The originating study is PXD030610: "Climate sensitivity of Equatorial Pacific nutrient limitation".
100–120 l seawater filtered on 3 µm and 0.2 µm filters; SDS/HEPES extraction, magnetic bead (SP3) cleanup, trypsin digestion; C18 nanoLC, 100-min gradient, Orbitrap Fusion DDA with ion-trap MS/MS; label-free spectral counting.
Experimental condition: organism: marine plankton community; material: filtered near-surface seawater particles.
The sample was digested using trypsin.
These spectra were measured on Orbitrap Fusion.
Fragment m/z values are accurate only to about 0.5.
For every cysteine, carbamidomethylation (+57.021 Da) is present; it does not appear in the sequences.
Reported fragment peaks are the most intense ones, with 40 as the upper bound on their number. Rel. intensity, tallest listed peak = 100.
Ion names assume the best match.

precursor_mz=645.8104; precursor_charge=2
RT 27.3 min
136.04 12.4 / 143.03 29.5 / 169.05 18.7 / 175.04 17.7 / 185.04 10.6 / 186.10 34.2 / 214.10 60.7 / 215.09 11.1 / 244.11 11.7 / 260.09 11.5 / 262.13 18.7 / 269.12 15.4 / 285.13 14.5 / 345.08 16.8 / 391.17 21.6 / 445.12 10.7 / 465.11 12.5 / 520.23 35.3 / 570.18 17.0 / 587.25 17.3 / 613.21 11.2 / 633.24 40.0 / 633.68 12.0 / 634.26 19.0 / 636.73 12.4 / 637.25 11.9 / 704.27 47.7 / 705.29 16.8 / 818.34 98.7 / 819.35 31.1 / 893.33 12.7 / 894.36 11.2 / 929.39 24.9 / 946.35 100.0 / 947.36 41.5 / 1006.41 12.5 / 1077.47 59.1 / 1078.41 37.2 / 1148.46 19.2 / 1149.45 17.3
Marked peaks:
143.03 b2
175.04 y1
186.10 a3
214.10 b3
244.11 y2-18
262.13 y2
285.13 b4
391.17 y3
445.12 b5
520.23 y4
634.26 y5
636.73 prec-18^2+
1006.41 y8
1077.47 y9
1078.41 y9 iso1
1148.46 y10
1149.45 y10 iso1
Proposed sequence: AAAACVINEESR (very strong)
PTMs: only the fixed ones | Molecular formula: C51H87N17O20S | Precursor error: +2.2 ppm | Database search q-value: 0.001 | Observed mass: 1289.606 Da | Order not fixed by the main ion series: V6-I7